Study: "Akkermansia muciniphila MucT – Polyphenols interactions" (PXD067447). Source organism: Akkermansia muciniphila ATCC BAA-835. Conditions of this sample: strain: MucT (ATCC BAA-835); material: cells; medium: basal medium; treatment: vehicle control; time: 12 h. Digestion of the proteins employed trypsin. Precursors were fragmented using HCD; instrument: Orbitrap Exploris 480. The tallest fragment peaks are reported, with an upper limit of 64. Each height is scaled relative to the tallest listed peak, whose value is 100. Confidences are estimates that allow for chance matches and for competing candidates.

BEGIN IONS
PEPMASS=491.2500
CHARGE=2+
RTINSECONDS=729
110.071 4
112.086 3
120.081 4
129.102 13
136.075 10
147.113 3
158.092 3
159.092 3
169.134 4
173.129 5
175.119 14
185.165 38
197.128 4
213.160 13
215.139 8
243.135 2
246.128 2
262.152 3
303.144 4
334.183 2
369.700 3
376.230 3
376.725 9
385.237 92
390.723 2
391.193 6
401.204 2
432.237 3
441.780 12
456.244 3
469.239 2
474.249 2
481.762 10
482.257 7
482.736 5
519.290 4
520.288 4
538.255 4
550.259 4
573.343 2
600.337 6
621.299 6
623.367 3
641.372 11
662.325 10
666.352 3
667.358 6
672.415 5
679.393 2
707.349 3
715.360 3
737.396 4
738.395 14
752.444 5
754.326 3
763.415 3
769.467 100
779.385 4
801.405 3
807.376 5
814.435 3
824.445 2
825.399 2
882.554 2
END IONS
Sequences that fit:
1. YRTEAWR (confidence 90%)
Formula: C44H64N14O12
Explained intensity: 15%
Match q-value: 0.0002
Protein match: Lipoate-protein ligase A-like protein (Amuc_1526, B2ULG0)
Residues the ladder does not order: Y1-R2, T3-E4
Peak labels: 175.12 [y(1)]; 432.24 [y(3)]; 662.33 [y(5)]; 550.26 [b(4)]; 621.30 [b(5)]; 807.38 [b(6)]; 158.09 [y(1)-17]; 801.41 [y(6)-17]; 401.20 [y(6)-17^2]; 303.14 [b(2)-17]; 779.39 [a(6)]; 482.74 [parent-17^2]; 112.09 [immonium R-17]; 136.08 [immonium Y]; 159.09 [immonium W]
Further peaks fit a co-eluting peptide: VLPVRVNGK (2+), giving 147.11 [y(1)]; 213.16 [b(2)]; 573.34 [y(5)]; 672.42 [y(6)]; 769.47 [y(7)]; 882.55 [y(8)]